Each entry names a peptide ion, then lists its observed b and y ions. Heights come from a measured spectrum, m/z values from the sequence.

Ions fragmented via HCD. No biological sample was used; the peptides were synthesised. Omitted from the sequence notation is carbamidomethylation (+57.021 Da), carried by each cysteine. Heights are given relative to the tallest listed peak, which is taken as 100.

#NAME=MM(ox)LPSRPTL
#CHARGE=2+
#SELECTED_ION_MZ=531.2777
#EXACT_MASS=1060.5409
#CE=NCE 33
mz & Height [%] & Annotation \\
132.102 & 1 & y1 \\
279.083 & 46 & b2 \\
330.202 & 3 & y3 \\
335.698 & 5 & y6++ \\
392.167 & 6 & b3 \\
573.336 & 5 & y5 \\
670.388 & 100 & y6 \\
783.472 & 48 & y7 \\
930.508 & 4 & y8 \\

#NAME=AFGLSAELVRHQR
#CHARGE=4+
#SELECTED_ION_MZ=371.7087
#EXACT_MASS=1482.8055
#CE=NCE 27
mz & Height [%] & Annotation \\
175.119 & 6 & y1 \\
219.113 & 6 & b2 \\
276.134 & 4 & b3 \\
298.672 & 2 & y4++ \\
303.178 & 1 & y2 \\
348.207 & 11 & y5++ \\
404.749 & 26 & y6++ \\
440.236 & 5 & y3 \\
469.270 & 28 & y7++ \\
504.789 & 22 & y8++ \\
548.305 & 100 & y9++ \\
596.338 & 1 & y4 \\
604.847 & 8 & y10++ \\
633.357 & 18 & y11++ \\

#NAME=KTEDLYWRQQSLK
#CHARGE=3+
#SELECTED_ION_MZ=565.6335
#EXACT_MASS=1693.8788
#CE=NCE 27
mz & Height [%] & Annotation \\
147.113 & 11 & y1 \\
230.150 & 2 & b2 \\
260.197 & 3 & y2 \\
347.229 & 2 & y3 \\
474.219 & 5 & b4 \\
554.799 & 3 & y8++ \\
611.341 & 18 & y9++ \\
668.854 & 9 & y10++ \\
674.836 & 2 & b10++ \\
718.352 & 8 & b11++ \\
733.375 & 32 & y11++ \\
774.894 & 17 & b12++ \\
783.899 & 100 & y12++ \\

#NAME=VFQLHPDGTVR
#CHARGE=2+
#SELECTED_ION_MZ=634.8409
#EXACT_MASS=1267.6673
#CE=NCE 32
mz & Height [%] & Annotation \\
175.119 & 20 & y1 \\
247.144 & 8 & b2 \\
375.203 & 38 & b3 \\
391.201 & 20 & y7++ \\
432.257 & 24 & y4 \\
488.287 & 8 & b4 \\
511.773 & 6 & y9++ \\
585.307 & 26 & y10++ \\
625.346 & 15 & b5 \\
644.336 & 100 & y6 \\
781.395 & 64 & y7 \\
894.479 & 25 & y8 \\
1022.538 & 16 & y9 \\
1169.606 & 5 & y10 \\

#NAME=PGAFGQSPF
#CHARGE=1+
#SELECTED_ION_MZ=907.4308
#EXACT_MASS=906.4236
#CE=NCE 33
mz & Height [%] & Annotation \\
155.081 & 20 & b2 \\
166.086 & 3 & y1 \\
226.119 & 88 & b3 \\
263.139 & 100 & y2 \\
350.171 & 37 & y3 \\
373.187 & 51 & b4 \\
430.208 & 27 & b5 \\
478.230 & 2 & y4 \\
535.251 & 3 & y5 \\
558.267 & 71 & b6 \\
645.299 & 91 & b7 \\
682.320 & 9 & y6 \\
742.352 & 7 & b8 \\

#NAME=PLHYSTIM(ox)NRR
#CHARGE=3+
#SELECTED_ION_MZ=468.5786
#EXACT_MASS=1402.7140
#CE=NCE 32
mz & Height [%] & Annotation \\
175.119 & 47 & y1 \\
211.144 & 14 & b2 \\
223.135 & 2 & y3++ \\
348.203 & 17 & b3 \\
403.719 & 3 & y6++ \\
445.263 & 2 & y3 \\
447.235 & 48 & y7++ \\
511.266 & 12 & b4 \\
528.766 & 100 & y8++ \\
537.258 & 2 & b9++ \\
597.296 & 79 & y9++ \\
598.298 & 14 & b5 \\
653.838 & 22 & y10++ \\
812.430 & 7 & b7 \\
893.462 & 2 & y7 \\

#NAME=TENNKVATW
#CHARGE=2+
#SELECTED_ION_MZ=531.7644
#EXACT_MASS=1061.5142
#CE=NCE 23
mz & Height [%] & Annotation \\
205.097 & 100 & y1 \\
231.098 & 76 & b2 \\
306.145 & 65 & y2 \\
345.140 & 6 & b3 \\
377.182 & 10 & y3 \\
379.196 & 2 & b7++ \\
416.719 & 5 & y7++ \\
429.719 & 10 & b8++ \\
459.183 & 6 & b4 \\
476.250 & 5 & y4 \\
481.241 & 6 & y8++ \\
587.278 & 9 & b5 \\
604.345 & 8 & y5 \\
686.347 & 19 & b6 \\
718.388 & 12 & y6 \\
757.384 & 52 & b7 \\
832.431 & 92 & y7 \\
858.432 & 76 & b8 \\
961.474 & 2 & y8 \\

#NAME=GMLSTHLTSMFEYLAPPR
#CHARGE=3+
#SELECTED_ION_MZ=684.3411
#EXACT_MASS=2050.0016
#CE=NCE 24
mz & Height [%] & Annotation \\
175.119 & 7 & y1 \\
185.116 & 2 & y3++ \\
189.069 & 4 & b2 \\
277.176 & 3 & y5++ \\
358.708 & 9 & y6++ \\
369.224 & 100 & y3 \\
440.262 & 95 & y4 \\
530.252 & 3 & b10++ \\
553.346 & 49 & y5 \\
603.786 & 2 & b11++ \\
668.307 & 29 & b12++ \\
716.409 & 36 & y6 \\
740.376 & 5 & b7 \\
749.839 & 18 & b13++ \\
806.381 & 4 & b14++ \\
841.424 & 7 & b8 \\
841.899 & 3 & b15++ \\
845.452 & 18 & y7 \\
875.435 & 4 & y15++ \\
928.456 & 6 & b9 \\
931.977 & 4 & y16++ \\
992.520 & 5 & y8 \\
1059.496 & 16 & b10 \\
1206.565 & 13 & b11 \\
1335.607 & 26 & b12 \\
1498.671 & 9 & b13 \\

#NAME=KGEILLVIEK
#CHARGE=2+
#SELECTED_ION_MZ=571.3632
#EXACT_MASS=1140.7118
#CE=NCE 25
mz & Height [%] & Annotation \\
147.113 & 52 & y1 \\
186.124 & 12 & b2 \\
276.155 & 54 & y2 \\
315.166 & 14 & b3 \\
377.247 & 5 & b7++ \\
389.239 & 34 & y3 \\
428.250 & 18 & b4 \\
433.789 & 4 & b8++ \\
488.308 & 20 & y4 \\
498.310 & 1 & b9++ \\
541.334 & 16 & b5 \\
601.392 & 25 & y5 \\
654.419 & 23 & b6 \\
714.476 & 30 & y6 \\
753.487 & 51 & b7 \\
827.560 & 18 & y7 \\
866.571 & 46 & b8 \\
956.603 & 17 & y8 \\
995.614 & 39 & b9 \\
1013.624 & 100 & y9 \\